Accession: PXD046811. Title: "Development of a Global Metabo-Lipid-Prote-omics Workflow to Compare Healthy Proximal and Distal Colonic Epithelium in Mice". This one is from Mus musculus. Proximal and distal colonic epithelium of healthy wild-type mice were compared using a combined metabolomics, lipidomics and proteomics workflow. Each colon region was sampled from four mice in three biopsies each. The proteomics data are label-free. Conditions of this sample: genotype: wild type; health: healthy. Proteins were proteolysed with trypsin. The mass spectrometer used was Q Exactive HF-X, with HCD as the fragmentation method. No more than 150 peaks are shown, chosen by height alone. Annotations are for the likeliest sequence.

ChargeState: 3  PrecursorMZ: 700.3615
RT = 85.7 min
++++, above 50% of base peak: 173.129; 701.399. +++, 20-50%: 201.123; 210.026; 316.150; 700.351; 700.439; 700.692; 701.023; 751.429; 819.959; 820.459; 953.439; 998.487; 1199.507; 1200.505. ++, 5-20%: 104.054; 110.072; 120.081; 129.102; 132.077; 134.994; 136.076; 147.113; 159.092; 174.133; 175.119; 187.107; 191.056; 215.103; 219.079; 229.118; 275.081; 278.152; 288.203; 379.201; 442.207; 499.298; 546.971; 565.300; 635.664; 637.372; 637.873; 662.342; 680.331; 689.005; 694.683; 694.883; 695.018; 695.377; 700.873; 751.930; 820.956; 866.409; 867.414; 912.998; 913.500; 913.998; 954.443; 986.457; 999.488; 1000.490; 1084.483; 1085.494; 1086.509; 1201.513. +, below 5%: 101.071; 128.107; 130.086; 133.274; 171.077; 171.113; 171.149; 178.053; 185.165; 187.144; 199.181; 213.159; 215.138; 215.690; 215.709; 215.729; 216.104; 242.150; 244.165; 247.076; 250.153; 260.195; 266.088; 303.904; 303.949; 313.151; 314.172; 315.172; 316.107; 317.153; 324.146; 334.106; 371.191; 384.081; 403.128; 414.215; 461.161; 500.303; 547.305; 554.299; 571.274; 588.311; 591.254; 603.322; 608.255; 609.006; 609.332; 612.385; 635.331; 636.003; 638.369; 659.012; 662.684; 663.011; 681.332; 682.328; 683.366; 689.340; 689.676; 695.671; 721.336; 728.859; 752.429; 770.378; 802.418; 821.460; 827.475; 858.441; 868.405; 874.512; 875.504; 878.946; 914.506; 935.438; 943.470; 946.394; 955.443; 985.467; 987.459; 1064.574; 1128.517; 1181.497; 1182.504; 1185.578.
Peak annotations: 819.959 -> y14^2+ | 820.459 -> y14^2+ isotope | 751.429 -> y13^2+ | 913.500 -> y15^2+ isotope | 912.998 -> y15^2+ | 637.372 -> y11^2+ | 751.930 -> y13^2+ isotope | 275.081 -> b2 | 695.018 -> p-NH3^3+ isotope | 120.081 -> F immonium | 694.683 -> p-NH3^3+ | 159.092 -> W immonium | 637.873 -> y11^2+ isotope | 694.883 -> y12^2+ | 175.119 -> y1 | 820.956 -> y14^2+ 2nd isotope | 288.203 -> y2 | 662.342 -> y16^3+ | 913.998 -> y15^2+ 2nd isotope | 110.072 -> H immonium | 546.971 -> y14^3+ | 874.512 -> y7 | 752.429 -> y13^2+ 2nd isotope | 461.161 -> b3 | 101.071 -> Q immonium | 638.369 -> y11^2+ 2nd isotope | 547.305 -> y14^3+ isotope | 914.506 -> y15^2+ 3rd isotope | 821.460 -> y14^2+ 3rd isotope
Top hit: NC[Carbamidomethyl]WHLDAATRPTFLQLR (high, 99%)
Mods: carbamidomethylation on C2; Elemental formula: C93H143N29O25S; Theoretical neutral mass: 2098.0531 Da; Intensity explained: 21%; Cleavages seen: 9 of 16; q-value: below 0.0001; Taxon: Mus musculus; Neutral mass: 2098.063 Da; Order not shown by the fragments: A7-R10, P11-Q15
Apparently also in the isolation window: SIDMSWDSVTMK [z=2] - 147.113 -> y1 | 201.123 -> b2 | 278.152 -> y2 | 316.150 -> b3 | 379.201 -> y3 | 565.300 -> y5 | 680.331 -> y6 | 866.409 -> y7 | 953.439 -> y8 | 1084.483 -> y9 | 1199.507 -> y10